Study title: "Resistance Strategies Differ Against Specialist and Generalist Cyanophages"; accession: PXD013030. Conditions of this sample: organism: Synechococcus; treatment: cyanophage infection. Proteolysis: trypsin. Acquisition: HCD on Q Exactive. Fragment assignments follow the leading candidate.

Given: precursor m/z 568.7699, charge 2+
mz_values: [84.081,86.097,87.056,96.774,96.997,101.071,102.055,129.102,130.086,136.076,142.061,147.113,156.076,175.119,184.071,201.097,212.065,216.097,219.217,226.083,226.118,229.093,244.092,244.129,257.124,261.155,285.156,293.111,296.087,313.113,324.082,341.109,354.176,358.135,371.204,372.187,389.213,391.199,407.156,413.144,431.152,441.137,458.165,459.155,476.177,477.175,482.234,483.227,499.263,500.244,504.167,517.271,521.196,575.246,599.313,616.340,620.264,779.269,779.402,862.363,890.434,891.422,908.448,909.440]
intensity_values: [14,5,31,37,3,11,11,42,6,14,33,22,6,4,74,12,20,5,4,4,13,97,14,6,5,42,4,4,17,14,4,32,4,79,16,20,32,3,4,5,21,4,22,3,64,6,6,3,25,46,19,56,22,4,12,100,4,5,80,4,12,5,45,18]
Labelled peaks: 147.113 = y1+ +K, 261.155 = y2+ +N, 389.213 = y3+ +Q, 517.271 = y4+ +Q, 616.340 = y5+ +V, 779.402 = y6+ +Y, 908.448 = y7+ +E, 229.093 = b2+ +(cam)-GN, 358.135 = b3+ +E, 521.196 = b4+ +Y, 620.264 = b5+ +V, 129.102 = y1-H2O+, 130.086 = y1-NH3+, 244.129 = y2-NH3+, 371.204 = y3-H2O+, 372.187 = y3-NH3+, 499.263 = y4-H2O+, 500.244 = y4-NH3+, 599.313 = y5-NH3+, 890.434 = y7-H2O+, 891.422 = y7-NH3+, 212.065 = b2-NH3+, 341.109 = b3-NH3+, 504.167 = b4-NH3+, 87.056 = a1+, 201.097 = a2+, 216.097 = internal-NE-CO, 226.083 = internal-NE-H2O, 244.092 = internal-NE, 257.124 = internal-QQ, 293.111 = internal-EY, 391.199 = internal-YVQ, 407.156 = internal-NEY, 84.081 = K-NH3 immonium, 101.071 = Q immonium, 102.055 = E immonium, 136.076 = Y immonium
ID: (cam)-GNEYVQQNK (70%); alternatively other (30%)